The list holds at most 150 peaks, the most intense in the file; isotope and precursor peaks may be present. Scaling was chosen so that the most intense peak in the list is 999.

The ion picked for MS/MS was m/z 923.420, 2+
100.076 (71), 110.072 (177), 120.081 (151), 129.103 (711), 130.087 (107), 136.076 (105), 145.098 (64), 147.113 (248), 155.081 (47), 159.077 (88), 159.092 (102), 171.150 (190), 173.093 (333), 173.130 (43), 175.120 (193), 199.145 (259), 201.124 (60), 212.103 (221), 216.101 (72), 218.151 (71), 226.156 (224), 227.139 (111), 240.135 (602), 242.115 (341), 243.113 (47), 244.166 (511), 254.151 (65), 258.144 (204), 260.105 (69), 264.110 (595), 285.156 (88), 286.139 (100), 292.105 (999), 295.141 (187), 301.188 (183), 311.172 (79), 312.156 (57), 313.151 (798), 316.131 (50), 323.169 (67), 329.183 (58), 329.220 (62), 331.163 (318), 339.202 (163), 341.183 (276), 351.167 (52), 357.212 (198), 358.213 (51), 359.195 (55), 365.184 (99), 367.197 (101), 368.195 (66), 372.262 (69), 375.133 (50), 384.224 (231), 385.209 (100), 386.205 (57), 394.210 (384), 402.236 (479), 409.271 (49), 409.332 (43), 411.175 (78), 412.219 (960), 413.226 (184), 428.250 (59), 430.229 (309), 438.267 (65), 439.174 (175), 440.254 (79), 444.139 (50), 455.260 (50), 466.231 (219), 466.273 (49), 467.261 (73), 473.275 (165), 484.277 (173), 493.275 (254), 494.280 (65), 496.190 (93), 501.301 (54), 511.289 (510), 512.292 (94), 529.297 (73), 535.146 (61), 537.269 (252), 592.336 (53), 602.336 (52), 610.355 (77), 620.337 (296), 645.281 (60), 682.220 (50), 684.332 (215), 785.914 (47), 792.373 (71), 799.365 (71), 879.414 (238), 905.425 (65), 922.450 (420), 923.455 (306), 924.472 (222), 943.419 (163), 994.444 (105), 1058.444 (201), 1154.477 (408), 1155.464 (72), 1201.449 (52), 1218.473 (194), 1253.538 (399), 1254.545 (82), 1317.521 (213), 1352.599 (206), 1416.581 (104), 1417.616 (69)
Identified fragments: y(1) = 147.113, y(2) = 218.151, y(3) = 365.184, y(4) = 466.231, y(5) = 537.269, y(6) = 684.332, y(7) = 799.365, y(9) = 943.419, y(10) = 1058.444, y(11) = 1218.473, b(2) = 173.093, b(4) = 331.163, b(5) = 430.229, b(6) = 529.297, y(1)-H2O = 129.103, y(1)-NH3 = 130.087, y(2)-NH3 = 201.124, y(3)-CH4SO = 301.188, y(6)-CH4SO = 620.337, y(9)-CH4SO = 879.414, y(10)-CH4SO = 994.444, y(11)-CH4SO = 1154.477, y(11)-NH3 = 1201.449, y(12)-CH4SO = 1253.538, b(2)-H2O = 155.081, b(3)-H2O = 212.103, b(4)-H2O = 313.151, b(5)-H2O = 412.219, b(6)-H2O = 511.289, b(7)-H2O = 610.355, a(2) = 145.098, a(5) = 402.236, a(6) = 501.301, int GTV-H2O = 240.135, int GTV = 258.144, int GTVV = 357.212, int TGTV = 359.195, int VC[Carbamidomethyl]D = 375.133, immonium F = 120.081, int GTVV isotope = 358.213, b(5)-H2O isotope = 413.226, b(6)-H2O isotope = 512.292, y(12)-CH4SO isotope = 1254.545
Candidate sequences: {"ATGTVVVC[Carbamidomethyl]DSGDFATM[Oxidation]AK": "99%"}
Molecular formula: C76H124N20O29S2; Monoisotopic mass: 1844.8285 Da; Matched intensity: 50%; Precursor neutral mass: 1844.825 Da; Stretches of unproven order: A1-T2, G3-T4, S10-G11

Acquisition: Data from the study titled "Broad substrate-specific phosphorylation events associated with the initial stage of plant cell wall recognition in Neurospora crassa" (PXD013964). The specimen is from Neurospora crassa. Peptides were produced with trypsin as the protease. Which instrument? Q Exactive.